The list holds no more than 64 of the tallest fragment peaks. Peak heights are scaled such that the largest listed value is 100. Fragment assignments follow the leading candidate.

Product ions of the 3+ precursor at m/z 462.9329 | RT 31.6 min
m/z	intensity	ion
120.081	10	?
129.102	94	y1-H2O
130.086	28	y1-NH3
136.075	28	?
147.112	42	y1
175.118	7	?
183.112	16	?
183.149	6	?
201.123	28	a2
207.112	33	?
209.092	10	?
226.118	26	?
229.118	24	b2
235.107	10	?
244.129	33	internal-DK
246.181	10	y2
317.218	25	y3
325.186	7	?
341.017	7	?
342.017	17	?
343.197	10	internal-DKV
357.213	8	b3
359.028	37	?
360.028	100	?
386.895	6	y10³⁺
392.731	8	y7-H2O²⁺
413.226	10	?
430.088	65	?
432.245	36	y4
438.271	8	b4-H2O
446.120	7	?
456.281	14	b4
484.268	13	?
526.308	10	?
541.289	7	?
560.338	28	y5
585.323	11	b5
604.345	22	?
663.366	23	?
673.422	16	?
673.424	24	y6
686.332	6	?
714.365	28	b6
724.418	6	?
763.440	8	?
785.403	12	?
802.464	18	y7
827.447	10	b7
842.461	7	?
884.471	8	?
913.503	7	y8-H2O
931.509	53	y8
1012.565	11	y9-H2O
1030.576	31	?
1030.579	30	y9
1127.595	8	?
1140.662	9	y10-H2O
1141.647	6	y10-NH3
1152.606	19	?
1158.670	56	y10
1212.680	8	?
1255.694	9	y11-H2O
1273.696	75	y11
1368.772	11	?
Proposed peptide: LDKVEELKDAVK (confidence 99%)
Elemental formula: C61H107N15O21; Error: +0.2 ppm; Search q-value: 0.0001; Precursor neutral mass: 1385.777 Da

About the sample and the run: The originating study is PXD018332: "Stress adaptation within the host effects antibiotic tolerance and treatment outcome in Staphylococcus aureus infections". Derived from Staphylococcus aureus. Conditions of this sample: extract: insoluble protein fraction, trypsin digest. Digestion of the proteins employed trypsin. Acquisition instrument: Q Exactive.